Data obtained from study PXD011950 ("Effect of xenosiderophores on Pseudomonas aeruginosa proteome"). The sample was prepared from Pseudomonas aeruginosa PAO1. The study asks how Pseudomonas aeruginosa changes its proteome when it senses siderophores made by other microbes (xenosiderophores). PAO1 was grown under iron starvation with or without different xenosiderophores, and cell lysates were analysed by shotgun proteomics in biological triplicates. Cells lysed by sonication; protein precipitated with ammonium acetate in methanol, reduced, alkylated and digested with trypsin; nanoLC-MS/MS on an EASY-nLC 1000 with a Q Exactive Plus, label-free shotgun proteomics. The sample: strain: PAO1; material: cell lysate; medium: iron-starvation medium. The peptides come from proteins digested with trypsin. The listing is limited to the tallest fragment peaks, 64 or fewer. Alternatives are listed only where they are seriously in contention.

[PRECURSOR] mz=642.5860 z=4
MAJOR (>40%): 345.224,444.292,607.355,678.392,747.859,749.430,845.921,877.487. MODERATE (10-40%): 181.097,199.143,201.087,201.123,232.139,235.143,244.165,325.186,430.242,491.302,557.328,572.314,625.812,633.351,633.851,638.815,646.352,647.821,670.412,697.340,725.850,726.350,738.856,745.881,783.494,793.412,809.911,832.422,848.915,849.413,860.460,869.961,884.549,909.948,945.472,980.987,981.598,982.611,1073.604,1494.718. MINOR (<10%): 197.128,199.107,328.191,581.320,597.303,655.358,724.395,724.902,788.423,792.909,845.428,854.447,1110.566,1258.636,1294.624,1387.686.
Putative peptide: AEPDMAHQRFPLTPVQAAYVLGR
Assignment confidence: 90%
Modified residues: none | Chemical formula: C115H179N33O32S | Backbone bonds with an ion: 10 of 22 | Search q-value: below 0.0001 | Protein match: Pyochelin synthetase PchF (pchF, Q9HWG4) | Position in protein: 60-82 | Organism: Pseudomonas aeruginosa
Ion assignments:
m/z 232.139: y2
m/z 345.224: y3
m/z 444.292: y4
m/z 607.355: y5
m/z 678.392: y6
m/z 749.430: y7
m/z 877.487: y8
m/z 1073.604: y10
m/z 201.087: b2
m/z 697.340: b12^2
m/z 1494.718: b13
m/z 747.859: b13^2
m/z 845.921: b15^2
m/z 909.948: b16^2
m/z 945.472: b17^2
m/z 980.987: b18^2
m/z 860.460: y8-NH3
m/z 738.856: b13-H2O^2
m/z 181.097: int(TP-H2O)
m/z 197.128: int(PV)
m/z 199.107: int(TP)
m/z 325.186: int(PVQ)
Apparently also in the isolation window: VVSGGKPHALGGTFFEPTILVDVPK, charge 4, m/z 642.11; its peaks: b2 199.143, y2 244.165, y5 557.328, y6 670.412, y7 783.494, y8 884.549, y9 981.598